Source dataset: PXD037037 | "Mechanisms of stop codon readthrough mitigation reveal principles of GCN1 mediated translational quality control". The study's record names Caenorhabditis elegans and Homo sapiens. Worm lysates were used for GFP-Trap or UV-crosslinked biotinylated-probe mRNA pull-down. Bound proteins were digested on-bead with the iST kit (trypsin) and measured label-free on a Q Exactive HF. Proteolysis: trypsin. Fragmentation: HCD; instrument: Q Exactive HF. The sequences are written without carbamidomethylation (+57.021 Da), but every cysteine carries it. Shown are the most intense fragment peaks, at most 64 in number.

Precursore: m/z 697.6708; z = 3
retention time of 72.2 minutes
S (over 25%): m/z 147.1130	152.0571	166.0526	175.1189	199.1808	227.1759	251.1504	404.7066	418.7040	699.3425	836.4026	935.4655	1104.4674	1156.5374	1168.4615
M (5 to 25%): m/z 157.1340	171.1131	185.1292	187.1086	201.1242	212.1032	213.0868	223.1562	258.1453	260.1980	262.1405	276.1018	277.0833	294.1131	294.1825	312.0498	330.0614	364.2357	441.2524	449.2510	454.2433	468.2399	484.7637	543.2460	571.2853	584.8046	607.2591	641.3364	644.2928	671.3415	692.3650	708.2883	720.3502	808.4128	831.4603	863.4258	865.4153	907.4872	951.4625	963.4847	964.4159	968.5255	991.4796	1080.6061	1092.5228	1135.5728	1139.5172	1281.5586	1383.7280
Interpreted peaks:
  166.0526 y1
  294.1131 y2
  708.2883 y6
  1156.5374 y10
  571.2853 b5
  699.3425 b6
  836.4026 b7
  418.7040 b7^2
  935.4655 b8
  468.2399 b8^2
  1383.7280 b12
  692.3650 b12^2
  963.4847 b17^2
  276.1018 y2-H2O
  277.0833 y2-NH3
  644.2928 y6-CH4SO
  1139.5172 y10-NH3
  808.4128 a7
  449.2510 int PTLH
  543.2460 int PTSEQ
Proposed sequence: DDRIAQHVPTLHPTSEQM(ox) (fairly high, 90%)
Mods: oxidation on M18 | Theoretical neutral mass: 2089.9851 Da | Cleavages seen: 7 of 17 | Source protein: Small COPII coat GTPase SAR1 (sar-1, Q23445) | Location: 43-60 | Taxon: Caenorhabditis elegans | Observed mass: 2089.991 Da | Termini: one end was not made by the enzyme | Stretches of unproven order: D1-A5, P9-H12, P13-E16